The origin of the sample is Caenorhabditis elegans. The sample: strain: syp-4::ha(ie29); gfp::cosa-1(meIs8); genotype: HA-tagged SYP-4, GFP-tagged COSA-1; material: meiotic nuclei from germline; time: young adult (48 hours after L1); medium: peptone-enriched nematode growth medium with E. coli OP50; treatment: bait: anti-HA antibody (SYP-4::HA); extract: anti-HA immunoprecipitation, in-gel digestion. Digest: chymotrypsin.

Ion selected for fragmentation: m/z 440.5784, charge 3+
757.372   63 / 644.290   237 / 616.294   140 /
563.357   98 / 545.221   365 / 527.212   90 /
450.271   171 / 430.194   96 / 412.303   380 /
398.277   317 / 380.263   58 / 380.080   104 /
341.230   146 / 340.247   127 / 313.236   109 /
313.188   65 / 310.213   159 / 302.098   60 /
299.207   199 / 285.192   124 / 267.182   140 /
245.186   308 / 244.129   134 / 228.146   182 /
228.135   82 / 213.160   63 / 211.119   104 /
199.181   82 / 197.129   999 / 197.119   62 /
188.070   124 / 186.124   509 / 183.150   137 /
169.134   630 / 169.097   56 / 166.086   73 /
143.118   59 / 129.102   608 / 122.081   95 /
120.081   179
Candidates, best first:
1) KDADDVIIGKVF (prob. 0.99)
Mods: none; Elemental formula: C60H98N14O19; Theoretical neutral mass: 1318.7133 Da; Precursor mass error: +0.1 ppm; Intensity explained: 43%; Bonds covered: 8 of 11; Protein's organism: Caenorhabditis elegans
Labelled peaks: Imm-F at 120.081 | y_1 at 166.086 | y_3^2 at 197.129 | b_2 at 244.129 | int(GKV) at 285.192 | int(IGK) at 299.207 | int(DAD) at 302.098 | int(IGKV) at 398.277 | b_4 at 430.194 | y_4 at 450.271 | b_5-H2O at 527.212 | b_5 at 545.221 | y_5 at 563.357 | a_6 at 616.294 | b_6 at 644.290 | b_7 at 757.372